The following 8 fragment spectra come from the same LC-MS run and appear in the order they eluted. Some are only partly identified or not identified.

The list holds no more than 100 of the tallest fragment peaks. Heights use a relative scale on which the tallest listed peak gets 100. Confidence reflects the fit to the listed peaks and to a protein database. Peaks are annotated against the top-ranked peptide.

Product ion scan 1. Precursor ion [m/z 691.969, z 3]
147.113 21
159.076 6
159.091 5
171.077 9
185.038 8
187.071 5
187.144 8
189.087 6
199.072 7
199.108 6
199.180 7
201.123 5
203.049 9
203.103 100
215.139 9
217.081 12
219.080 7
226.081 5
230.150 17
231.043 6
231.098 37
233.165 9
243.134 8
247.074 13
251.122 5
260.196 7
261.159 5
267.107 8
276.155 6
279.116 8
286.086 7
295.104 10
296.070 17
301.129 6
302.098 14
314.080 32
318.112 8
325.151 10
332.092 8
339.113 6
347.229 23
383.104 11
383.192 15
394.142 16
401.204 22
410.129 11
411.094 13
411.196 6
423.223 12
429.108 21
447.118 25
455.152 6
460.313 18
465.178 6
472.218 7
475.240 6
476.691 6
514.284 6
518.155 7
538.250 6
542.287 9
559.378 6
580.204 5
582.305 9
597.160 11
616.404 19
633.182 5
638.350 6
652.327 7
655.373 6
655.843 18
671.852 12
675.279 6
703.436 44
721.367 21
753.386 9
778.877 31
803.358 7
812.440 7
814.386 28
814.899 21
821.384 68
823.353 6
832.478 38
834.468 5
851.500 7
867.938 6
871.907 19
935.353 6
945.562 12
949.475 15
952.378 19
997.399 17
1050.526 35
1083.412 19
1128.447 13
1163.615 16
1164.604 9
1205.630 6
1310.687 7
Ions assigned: 147.113 [y1 +K] | 276.155 [y2 +E] | 423.223 [y3 +F] | 538.250 [y4 +D] | 821.384 [y6 +PW] | 411.196 [y6^2+] | 949.475 [y7 +K] | 475.240 [y7^2+] | 1050.526 [y8 +T] | 1163.615 [y9 +I] | 582.305 [y9^2+] | 1310.687 [y10 +F] | 655.843 [y10^2+] | 721.367 [y11^2+ +M] | 778.877 [y12^2+ +D] | 814.386 [y13^2+ +A] | 871.907 [y14^2+ +D] | 231.043 [b2 +C[Pyro-carbamidomethyl]S] | 332.092 [b3 +T] | 447.118 [b4 +D] | 518.155 [b5 +A] | 633.182 [b6 +D] | 314.080 [b3-H2O] | 429.108 [b4-H2O] | 203.049 [a2] | 302.098 [int DAD] | 318.112 [int ADM] | 394.142 [int DMF] | 465.178 [int ADMF] | 675.279 [int PWDFE] | 159.091 [W immonium]
Putative peptide: C[Pyro-carbamidomethyl]STDADMFITKPWDFEK (prob. 0.75)

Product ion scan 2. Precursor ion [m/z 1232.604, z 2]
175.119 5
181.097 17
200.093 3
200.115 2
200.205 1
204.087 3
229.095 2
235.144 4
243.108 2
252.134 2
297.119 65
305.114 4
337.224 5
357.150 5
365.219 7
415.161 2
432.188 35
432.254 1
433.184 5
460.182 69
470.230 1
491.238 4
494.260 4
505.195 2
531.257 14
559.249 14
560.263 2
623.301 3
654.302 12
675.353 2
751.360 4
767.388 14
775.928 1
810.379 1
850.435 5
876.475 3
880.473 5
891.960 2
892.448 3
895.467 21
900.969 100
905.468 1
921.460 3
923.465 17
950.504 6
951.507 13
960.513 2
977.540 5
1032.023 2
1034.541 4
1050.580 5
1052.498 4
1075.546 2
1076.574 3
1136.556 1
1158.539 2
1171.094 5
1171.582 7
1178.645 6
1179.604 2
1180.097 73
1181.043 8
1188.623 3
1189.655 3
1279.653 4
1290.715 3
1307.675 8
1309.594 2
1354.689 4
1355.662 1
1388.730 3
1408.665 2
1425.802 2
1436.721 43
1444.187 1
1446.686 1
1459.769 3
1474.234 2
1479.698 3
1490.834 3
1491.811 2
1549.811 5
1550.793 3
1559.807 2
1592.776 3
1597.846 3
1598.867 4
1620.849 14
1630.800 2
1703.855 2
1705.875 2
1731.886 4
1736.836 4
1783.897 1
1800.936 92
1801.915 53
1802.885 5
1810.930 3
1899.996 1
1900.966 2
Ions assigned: 175.119 [y1 +R] | 675.353 [y5] | 960.513 [y8 +ATL] | 1075.546 [y9 +D] | 1188.623 [y10 +L] | 1388.730 [y12 +SL] | 1459.769 [y13 +A] | 1158.539 [y20^2+] | 1171.582 [y10-NH3]
Putative peptide: FYSEAENYASLLDATLHTVYR via the M+1 peak (prob. 0.45)

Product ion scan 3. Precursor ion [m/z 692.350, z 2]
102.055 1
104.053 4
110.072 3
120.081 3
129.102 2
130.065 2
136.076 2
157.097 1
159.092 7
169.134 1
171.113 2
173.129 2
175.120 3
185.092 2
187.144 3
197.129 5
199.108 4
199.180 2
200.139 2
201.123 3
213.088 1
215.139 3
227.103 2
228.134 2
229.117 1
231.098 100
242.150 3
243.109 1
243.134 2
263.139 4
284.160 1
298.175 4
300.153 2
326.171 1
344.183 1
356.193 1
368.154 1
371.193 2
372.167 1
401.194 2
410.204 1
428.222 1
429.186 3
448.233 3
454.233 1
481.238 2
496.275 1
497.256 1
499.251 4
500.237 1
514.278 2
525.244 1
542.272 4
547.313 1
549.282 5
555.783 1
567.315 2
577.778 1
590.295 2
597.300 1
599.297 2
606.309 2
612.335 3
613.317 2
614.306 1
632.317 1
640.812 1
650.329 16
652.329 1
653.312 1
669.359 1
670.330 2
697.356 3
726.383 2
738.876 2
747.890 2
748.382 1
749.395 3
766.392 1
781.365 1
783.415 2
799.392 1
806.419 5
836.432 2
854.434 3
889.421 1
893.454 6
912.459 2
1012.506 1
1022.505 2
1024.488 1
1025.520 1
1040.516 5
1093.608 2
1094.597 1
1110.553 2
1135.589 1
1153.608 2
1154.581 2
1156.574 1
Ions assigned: 231.098 [y2 +PD] | 344.183 [y3 +I] | 242.150 [b3 +GAL] | 371.193 [b4 +E] | 499.251 [b6 +GA] | 612.335 [b7 +L] | 669.359 [b8 +G] | 726.383 [b9 +G] | 854.434 [b10 +Q] | 1040.516 [b11 +W] | 1153.608 [b12 +I] | 213.088 [y2-H2O] | 326.171 [y3-H2O] | 410.204 [b5-H2O] | 481.238 [b6-H2O] | 836.432 [b10-H2O] | 1022.505 [b11-H2O] | 1135.589 [b12-H2O] | 171.113 [int LG] | 215.139 [int LE-CO] | 228.134 [int LGG] | 243.109 [int GGQ] | 243.134 [int LE] | 300.153 [int LEG] | 356.193 [int LGGQ] | 372.167 [int GQW] | 429.186 [int GGQW] | 102.055 [E immonium] | 159.092 [W immonium]
Putative peptide: GALEGALGGQWIPD (prob. 0.50); GAIEGALGGQWIPD (prob. 0.50)
These differ only by I and L, which have the same mass.

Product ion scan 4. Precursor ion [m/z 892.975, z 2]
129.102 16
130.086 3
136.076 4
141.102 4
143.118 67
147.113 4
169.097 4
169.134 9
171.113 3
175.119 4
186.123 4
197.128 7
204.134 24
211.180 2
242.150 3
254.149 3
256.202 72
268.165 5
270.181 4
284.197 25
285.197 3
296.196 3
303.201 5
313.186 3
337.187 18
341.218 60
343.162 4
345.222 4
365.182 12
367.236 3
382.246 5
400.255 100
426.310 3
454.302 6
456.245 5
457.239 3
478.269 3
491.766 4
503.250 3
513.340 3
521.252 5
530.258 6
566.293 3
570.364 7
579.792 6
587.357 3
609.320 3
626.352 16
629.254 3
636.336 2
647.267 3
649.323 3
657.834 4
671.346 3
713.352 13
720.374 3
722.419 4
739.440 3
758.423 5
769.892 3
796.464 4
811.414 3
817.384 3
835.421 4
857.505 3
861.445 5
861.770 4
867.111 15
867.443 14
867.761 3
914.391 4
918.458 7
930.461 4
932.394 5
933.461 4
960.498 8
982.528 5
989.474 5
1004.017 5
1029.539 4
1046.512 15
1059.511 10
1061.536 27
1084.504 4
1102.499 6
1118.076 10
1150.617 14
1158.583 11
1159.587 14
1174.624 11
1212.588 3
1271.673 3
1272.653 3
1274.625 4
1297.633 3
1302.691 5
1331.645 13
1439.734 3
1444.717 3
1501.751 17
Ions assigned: 147.113 [y1 +K] | 204.134 [y2 +G] | 303.201 [y3 +V] | 400.255 [y4 +P] | 513.340 [y5 +I] | 570.364 [y6 +G] | 758.423 [y8 +GM] | 918.458 [y9 +C[Carbamidomethyl]] | 1046.512 [y11 +GA] | 1159.587 [y12 +L] | 1274.625 [y13 +D] | 1331.645 [y14 +G] | 1444.717 [y15 +L] | 1501.751 [y16 +G] | 171.113 [b1 +[Carbamidomethyl]-I] | 284.197 [b2 +L] | 341.218 [b3 +G] | 454.302 [b4 +L] | 626.352 [b6 +GD] | 739.440 [b7 +L] | 796.464 [b8 +G] | 129.102 [y1-H2O] | 130.086 [y1-NH3] | 186.123 [y2-H2O] | 382.246 [y4-H2O] | 143.118 [a1] | 256.202 [a2] | 426.310 [a4] | 169.134 [int PV-CO] | 197.128 [int PV] | 242.150 [int LGA] | 254.149 [int PVG] | 268.165 [int GIP] | 343.162 [int GLGD] | 367.236 [int GIPV]
Putative peptide: [Carbamidomethyl]-ILGLGDLGAC[Carbamidomethyl]GMGIPVGK (prob. 0.85)
Modified residues: carbamidomethylation on the N-terminus and carbamidomethylation on C10 | Backbone bonds with an ion: 16 of 17 | Organism: Psylliodes chrysocephalus

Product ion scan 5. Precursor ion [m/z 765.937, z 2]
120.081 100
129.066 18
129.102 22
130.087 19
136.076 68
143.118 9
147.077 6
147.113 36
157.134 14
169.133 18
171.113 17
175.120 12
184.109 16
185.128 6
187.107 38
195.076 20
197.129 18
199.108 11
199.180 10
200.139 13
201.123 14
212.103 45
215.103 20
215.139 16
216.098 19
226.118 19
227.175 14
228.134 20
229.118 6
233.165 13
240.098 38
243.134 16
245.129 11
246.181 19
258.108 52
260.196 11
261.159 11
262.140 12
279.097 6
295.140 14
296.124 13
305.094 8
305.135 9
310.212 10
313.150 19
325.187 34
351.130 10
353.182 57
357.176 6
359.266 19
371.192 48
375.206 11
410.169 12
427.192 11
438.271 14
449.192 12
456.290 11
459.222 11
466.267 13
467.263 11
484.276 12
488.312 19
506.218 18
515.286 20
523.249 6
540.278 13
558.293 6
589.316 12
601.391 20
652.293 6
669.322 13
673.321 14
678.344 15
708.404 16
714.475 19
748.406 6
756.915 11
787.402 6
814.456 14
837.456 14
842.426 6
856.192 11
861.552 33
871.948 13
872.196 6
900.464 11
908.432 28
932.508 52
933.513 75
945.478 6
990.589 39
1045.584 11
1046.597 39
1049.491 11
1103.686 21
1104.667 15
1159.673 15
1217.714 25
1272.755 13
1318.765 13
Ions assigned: 147.113 [y1 +K] | 246.181 [y2 +V] | 359.266 [y3 +L] | 488.312 [y4 +E] | 601.391 [y5 +L] | 714.475 [y6 +L] | 861.552 [y7 +F] | 990.589 [y8 +E] | 1103.686 [y9 +L] | 1217.714 [y10 +N] | 1318.765 [y11 +T] | 708.404 [y12^2+ +P] | 212.103 [b2 +NP] | 313.150 [b3 +T] | 427.192 [b4 +N] | 540.278 [b5 +L] | 669.322 [b6 +E] | 129.102 [y1-H2O] | 130.087 [y1-NH3] | 195.076 [b2-NH3] | 295.140 [b3-H2O] | 296.124 [b3-NH3] | 410.169 [b4-NH3] | 523.249 [b5-NH3] | 652.293 [b6-NH3] | 184.109 [a2] | 756.915 [precursor-NH3^2+] | 357.176 [int NLE] | 120.081 [F immonium]
Putative peptide: NPTNLEFLLELVK via the M+1 peak (prob. 0.99)
Modified residues: none | Backbone bonds with an ion: 12 of 12 | Organism: Psylliodes chrysocephalus

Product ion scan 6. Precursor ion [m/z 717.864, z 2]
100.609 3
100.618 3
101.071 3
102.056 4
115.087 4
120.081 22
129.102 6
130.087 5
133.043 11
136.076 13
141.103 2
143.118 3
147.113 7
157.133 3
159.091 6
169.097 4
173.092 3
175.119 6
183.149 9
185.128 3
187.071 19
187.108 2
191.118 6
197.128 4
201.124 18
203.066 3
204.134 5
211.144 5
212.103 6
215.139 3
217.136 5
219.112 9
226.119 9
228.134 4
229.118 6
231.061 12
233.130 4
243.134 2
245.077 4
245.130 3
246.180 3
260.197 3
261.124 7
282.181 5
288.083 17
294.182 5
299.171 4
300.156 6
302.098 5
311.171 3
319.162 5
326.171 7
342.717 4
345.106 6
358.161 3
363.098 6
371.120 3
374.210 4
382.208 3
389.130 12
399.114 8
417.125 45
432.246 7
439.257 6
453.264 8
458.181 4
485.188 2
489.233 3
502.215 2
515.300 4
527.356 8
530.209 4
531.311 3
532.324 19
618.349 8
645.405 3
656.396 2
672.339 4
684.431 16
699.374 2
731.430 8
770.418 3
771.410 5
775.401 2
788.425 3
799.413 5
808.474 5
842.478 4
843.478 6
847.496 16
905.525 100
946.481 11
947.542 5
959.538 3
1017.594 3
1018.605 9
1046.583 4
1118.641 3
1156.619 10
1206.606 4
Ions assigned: 147.113 [y1 +K] | 319.162 [y2 +D[Carbamidomethyl]] | 432.246 [y3 +L] | 531.311 [y4 +V] | 618.349 [y5 +S] | 731.430 [y6 +L] | 959.538 [y8 +DI] | 1046.583 [y9 +S] | 1206.606 [y10 +C[Carbamidomethyl]] | 229.118 [b2 +DI] | 129.102 [y1-H2O] | 130.087 [y1-NH3] | 201.124 [a2] | 133.043 [C(cam) immonium]
Putative peptide: DIC[Carbamidomethyl]SDILSVLD[Carbamidomethyl]K (prob. 0.40)

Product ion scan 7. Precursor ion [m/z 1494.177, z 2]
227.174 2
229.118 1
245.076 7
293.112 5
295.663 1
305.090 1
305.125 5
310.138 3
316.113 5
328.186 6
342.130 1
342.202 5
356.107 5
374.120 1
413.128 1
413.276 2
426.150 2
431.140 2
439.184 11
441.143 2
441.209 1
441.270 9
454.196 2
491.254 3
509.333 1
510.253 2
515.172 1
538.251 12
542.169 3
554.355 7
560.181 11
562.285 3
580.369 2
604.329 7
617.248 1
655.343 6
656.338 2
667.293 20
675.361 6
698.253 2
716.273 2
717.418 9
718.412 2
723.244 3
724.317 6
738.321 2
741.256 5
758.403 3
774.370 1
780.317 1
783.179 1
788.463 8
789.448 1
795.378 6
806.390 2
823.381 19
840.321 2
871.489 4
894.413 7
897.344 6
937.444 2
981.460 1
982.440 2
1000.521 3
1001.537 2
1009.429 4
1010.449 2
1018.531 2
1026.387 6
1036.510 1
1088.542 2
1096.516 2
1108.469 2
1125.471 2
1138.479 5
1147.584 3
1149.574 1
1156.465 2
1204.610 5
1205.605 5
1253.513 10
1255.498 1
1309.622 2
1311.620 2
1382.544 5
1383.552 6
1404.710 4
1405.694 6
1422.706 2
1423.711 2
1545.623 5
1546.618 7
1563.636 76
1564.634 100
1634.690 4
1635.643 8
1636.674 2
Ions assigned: 426.150 [y3 +DEY] | 741.256 [y6 +GEE] | 840.321 [y7 +V] | 897.344 [y8 +G] | 1026.387 [y9 +E] | 1125.471 [y10 +V] | 1563.636 [y14] | 1634.690 [y15 +A] | 227.174 [b2 +IL] | 342.202 [b3 +D] | 441.270 [b4 +V] | 554.355 [b5 +L] | 717.418 [b6 +Y] | 788.463 [b7 +A] | 1018.531 [b9 +TE] | 1147.584 [b10 +E] | 1204.610 [b11 +G] | 1422.706 [b13 +FA] | 293.112 [y2-H2O] | 723.244 [y6-H2O] | 1545.623 [y14-H2O] | 871.489 [b8-H2O] | 1000.521 [b9-H2O] | 1404.710 [b13-H2O] | 413.276 [a4] | 310.138 [int PPD] | 316.113 [int EEG] | 328.186 [int LDV] | 342.130 [int PDE] | 356.107 [int EED-H2O] | 374.120 [int EED] | 431.140 [int GEED] | 439.184 [int PPDE] | 538.251 [int PPDEV] | 667.293 [int PPDEVE] | 1205.605 [b11 iso1] | 1423.711 [b13 iso1] | 1546.618 [y14-H2O iso1] | 1564.634 [y14 iso1]
Putative peptide: ILDVLYATEEGFAPPDEVEGVGEEDEY via the M+2 peak (prob. 0.99)
Modified residues: none | Backbone bonds with an ion: 17 of 26 | Organism: Psylliodes chrysocephalus

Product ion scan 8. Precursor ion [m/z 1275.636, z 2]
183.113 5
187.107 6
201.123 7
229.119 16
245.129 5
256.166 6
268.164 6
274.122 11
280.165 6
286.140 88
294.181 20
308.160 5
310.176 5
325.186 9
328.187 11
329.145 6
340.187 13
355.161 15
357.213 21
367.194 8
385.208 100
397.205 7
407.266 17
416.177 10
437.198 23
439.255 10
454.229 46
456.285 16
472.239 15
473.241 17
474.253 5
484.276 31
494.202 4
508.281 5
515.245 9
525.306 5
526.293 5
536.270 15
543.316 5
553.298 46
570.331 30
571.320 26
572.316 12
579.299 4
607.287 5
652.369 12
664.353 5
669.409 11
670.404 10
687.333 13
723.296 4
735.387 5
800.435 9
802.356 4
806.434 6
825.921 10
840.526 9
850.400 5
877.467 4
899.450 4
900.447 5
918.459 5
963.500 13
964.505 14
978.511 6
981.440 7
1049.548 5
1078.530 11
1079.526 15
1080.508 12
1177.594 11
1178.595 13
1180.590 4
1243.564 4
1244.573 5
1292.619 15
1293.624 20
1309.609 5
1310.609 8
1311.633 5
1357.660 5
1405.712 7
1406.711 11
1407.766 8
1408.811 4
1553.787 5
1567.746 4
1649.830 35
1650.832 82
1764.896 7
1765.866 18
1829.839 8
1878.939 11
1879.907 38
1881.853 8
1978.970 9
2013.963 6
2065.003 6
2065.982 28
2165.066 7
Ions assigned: 294.181 [y2 +FK] | 407.266 [y3 +L] | 570.331 [y4 +Y] | 800.435 [y6 +MV] | 963.500 [y7 +Y] | 1078.530 [y8 +D] | 1177.594 [y9 +V] | 1292.619 [y10 +D] | 1405.712 [y11 +L] | 1649.830 [y13 +PF] | 1879.907 [y15 +N[Deamidated]D] | 1978.970 [y16 +V] | 2065.982 [y17 +S] | 2165.066 [y18 +V] | 286.140 [b3 +GVE] | 385.208 [b4 +V] | 484.276 [b5 +V] | 367.194 [b4-H2O] | 553.298 [b6-H2O] | 652.369 [b7-H2O] | 357.213 [a4] | 456.285 [a5] | 187.107 [int VS] | 201.123 [int VE-CO] | 229.119 [int VE] | 245.129 [int PF] | 310.176 [int VEV-H2O] | 328.187 [int VEV] | 473.241 [int DPFL] | 687.333 [int PFLDVD] | 964.505 [y7 iso1] | 1079.526 [y8 iso1] | 1178.595 [y9 iso1] | 1293.624 [y10 iso1] | 1406.711 [y11 iso1] | 1650.832 [y13 iso1]
Putative peptide: GVEVVSVN[Deamidated]DPFLDVDYMVYLFK via the M+1 peak (prob. 0.85)
Modified residues: deamidation on N8 | Backbone bonds with an ion: 15 of 21 | Organism: Psylliodes chrysocephalus

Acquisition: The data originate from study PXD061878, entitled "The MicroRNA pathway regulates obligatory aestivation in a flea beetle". The sample comes from Psylliodes chrysocephalus. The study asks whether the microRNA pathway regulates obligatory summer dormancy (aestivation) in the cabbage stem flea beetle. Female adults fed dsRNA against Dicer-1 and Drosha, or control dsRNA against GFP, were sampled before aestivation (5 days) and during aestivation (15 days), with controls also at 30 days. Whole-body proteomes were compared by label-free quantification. The sample: material: whole body, adult females (pool of 4). Enzyme: trypsin. MS/MS on Q Exactive, fragmentation by HCD.